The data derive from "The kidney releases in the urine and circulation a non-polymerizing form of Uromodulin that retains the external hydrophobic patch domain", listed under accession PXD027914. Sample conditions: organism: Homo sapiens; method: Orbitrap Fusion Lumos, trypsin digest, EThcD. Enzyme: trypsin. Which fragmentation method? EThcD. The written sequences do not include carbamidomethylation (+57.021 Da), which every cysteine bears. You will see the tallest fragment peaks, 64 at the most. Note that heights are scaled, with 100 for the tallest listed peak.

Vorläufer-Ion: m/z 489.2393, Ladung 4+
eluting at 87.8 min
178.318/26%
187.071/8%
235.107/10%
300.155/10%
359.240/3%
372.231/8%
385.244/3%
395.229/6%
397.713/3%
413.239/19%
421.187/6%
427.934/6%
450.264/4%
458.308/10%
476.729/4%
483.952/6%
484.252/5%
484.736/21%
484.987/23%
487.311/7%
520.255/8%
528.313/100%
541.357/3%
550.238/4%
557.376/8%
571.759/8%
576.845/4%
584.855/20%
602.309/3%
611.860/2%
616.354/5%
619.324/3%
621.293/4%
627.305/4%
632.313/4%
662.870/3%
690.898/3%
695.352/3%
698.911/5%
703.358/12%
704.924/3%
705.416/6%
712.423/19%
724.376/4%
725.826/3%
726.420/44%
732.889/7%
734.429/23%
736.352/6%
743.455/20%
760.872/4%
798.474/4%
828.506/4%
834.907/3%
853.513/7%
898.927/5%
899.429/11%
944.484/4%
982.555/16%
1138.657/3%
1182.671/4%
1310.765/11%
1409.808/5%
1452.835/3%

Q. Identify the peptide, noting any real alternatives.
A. ELSHVFVDEGFKDFER
ID confidence: 99%

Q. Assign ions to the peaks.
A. {"y7+++": 300.16, "b7-H2O++": 397.71, "c4": 484.25, "precursor-H2O++++": 484.74, "precursor-NH3++++": 484.99, "z4": 550.24, "y9++": 571.76, "y10++": 621.29, "b6-H2O": 695.35, "c12++": 703.36, "z12++": 736.35, "c13++": 760.87, "c15++": 898.93, "c8": 944.48}
Probable second peptide in the scan: YAWVVALR (2+, m/z 489.28): b2 235.11, y3 359.24, b3 421.19, y4 458.31, b4 520.26, y5 557.38, b5 619.32, y6 743.46